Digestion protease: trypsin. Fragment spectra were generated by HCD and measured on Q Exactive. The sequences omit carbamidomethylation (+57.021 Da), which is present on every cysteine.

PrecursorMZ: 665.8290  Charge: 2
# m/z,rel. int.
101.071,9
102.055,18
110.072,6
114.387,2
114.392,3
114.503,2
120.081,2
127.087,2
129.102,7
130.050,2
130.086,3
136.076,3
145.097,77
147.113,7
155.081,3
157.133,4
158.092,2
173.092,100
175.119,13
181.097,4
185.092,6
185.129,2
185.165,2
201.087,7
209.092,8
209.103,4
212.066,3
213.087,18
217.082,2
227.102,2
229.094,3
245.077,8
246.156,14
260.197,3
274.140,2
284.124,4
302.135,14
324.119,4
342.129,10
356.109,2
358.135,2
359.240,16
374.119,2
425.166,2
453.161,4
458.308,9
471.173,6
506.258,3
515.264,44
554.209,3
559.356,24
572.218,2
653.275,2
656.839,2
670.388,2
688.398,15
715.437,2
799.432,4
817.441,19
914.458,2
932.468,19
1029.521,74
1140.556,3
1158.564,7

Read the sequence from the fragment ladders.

A precursor at m/z 665.8290 with charge 2+ means a neutral mass of 1329.643 Da.

Reading from the C-terminal end, the y series starts at water plus a proton (19.018):
y1 175.119: +156.101 = R
y2 246.156: +71.037 = A
y3 359.240: +113.084 = L/I
y4 458.308: +99.068 = V
y5 559.356: +101.048 = T
y6 688.398: +129.042 = E
y7 817.441: +129.043 = E
y8 932.468: +115.027 = D
y9 1029.521: +97.053 = P
y10 1158.564: +129.043 = E
Beyond the last y ion, up to the whole peptide (MH+): 172.09 = a gap that may be A + T (this step gives no order)

b ions read from the N-terminal end; the starting point is a proton (1.007):
b2 173.092: +172.085 = a gap that may be A + T (this step gives no order)
b3 302.135: +129.043 = E

The steps fix [172.085]EPDEETVLAR, where a mass stands for residues that they leave open. L = Leu or Ile.

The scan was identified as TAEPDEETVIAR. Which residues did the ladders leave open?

TA accounts for the 172.085 gap (calc. 172.085).
Whole peptide: calculated 1329.641 Da, measured 1329.643.

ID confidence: 99%
Assigned peaks: 175.119 [y1]; 246.156 [y2]; 359.240 [y3]; 458.308 [y4]; 559.356 [y5]; 688.398 [y6]; 817.441 [y7]; 932.468 [y8]; 1029.521 [y9]; 515.264 [y9++]; 1158.564 [y10]; 173.092 [b2]; 302.135 [b3]; 158.092 [y1-NH3]; 670.388 [y6-H2O]; 799.432 [y7-H2O]; 914.458 [y8-H2O]; 506.258 [y9-H2O++]; 1140.556 [y10-H2O]; 155.081 [b2-H2O]; 284.124 [b3-H2O]; 145.097 [a2]; 274.140 [a3]; 157.133 [internal-IA-CO]; 185.092 [internal-PD-CO]; 185.129 [internal-IA]; 201.087 [internal-AE]; 209.092 [internal-EP-H2O]; 213.087 [internal-PD]; 217.082 [internal-DE-CO]; 227.102 [internal-EP]; 245.077 [internal-DE]; 324.119 [internal-EPD-H2O]; 342.129 [internal-EPD]; 356.109 [internal-DEE-H2O]; 374.119 [internal-DEE]; 471.173 [internal-EPDE]; 572.218 [internal-PDEET]; 102.055 [immonium E]